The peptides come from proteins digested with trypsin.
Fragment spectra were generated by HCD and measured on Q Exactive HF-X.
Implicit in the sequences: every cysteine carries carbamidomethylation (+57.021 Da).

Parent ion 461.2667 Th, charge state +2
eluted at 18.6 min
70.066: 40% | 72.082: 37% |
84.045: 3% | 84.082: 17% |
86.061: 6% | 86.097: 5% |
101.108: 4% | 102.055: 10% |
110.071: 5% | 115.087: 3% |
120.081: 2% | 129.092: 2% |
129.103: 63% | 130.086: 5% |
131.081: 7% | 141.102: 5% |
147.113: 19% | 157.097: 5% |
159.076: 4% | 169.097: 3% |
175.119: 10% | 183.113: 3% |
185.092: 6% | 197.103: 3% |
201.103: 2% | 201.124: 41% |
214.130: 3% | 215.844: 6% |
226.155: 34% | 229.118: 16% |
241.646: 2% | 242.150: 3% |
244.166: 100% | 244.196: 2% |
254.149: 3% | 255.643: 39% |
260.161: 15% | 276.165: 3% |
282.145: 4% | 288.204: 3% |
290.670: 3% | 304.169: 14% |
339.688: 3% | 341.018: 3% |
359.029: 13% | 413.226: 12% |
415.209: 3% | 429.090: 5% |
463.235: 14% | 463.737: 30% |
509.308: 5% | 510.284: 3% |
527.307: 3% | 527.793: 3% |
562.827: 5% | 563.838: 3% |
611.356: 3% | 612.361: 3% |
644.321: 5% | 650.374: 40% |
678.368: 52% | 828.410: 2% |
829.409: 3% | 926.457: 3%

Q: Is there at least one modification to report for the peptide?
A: Modifications to report: none.

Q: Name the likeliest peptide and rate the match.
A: GRGAAPPAPK
P(correct): 0.99
Close rivals: none in contention

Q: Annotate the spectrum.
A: imm P = 70.066 | imm K-NH3 = 84.082 | imm K = 101.108 | y1-H2O = 129.103 | y1-NH3 = 130.086 | y1 = 147.113 | b2-NH3 = 197.103 | b2 = 214.130 | y2-H2O = 226.155 | y2 = 244.166 | b6++ = 255.643 | b7++ = 304.169 | b8++ = 339.688 | b5 = 413.226 | y5 = 509.308 | b6 = 510.284 | a8 = 650.374 | b8 = 678.368

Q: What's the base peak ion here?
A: m/z 244.166 = y2; the last 2 residues (PK), charge 1+.

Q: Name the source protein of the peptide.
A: Glucose-6-phosphate/phosphate translocator (GPT, D7FK20), residues 71 to 80.

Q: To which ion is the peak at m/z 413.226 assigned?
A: m/z 413.226, ion b5, the first 5 residues (GRGAA), charge 1+.